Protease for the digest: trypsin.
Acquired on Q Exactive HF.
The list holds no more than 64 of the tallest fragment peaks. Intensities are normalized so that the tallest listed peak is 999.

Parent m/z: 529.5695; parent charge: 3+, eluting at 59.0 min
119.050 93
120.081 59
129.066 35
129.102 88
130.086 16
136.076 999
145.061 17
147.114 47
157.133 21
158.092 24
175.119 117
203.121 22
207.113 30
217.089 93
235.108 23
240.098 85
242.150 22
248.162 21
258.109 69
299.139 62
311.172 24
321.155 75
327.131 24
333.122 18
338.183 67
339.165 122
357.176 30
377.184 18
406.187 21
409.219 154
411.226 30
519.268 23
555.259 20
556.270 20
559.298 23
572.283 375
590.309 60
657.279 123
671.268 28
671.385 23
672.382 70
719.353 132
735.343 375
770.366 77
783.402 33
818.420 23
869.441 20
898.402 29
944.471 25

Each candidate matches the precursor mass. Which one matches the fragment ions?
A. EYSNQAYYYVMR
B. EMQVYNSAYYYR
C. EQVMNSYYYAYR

C
The matched b and y ions number 2 for A, 3 for B and 8 for C.

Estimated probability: 0.99
Identified fragments:
y1: 175.119
y2: 338.183
y3: 409.219
y4: 572.283
y5: 735.343
y6: 898.402
b2: 258.109
b3: 357.176
y1-NH3: 158.092
y2-NH3: 321.155
y4-NH3: 555.259
b2-H2O: 240.098
b3-H2O: 339.165
internal-YA-CO: 207.113
internal-YA: 235.108
internal-MNS: 333.122
immonium Y: 136.076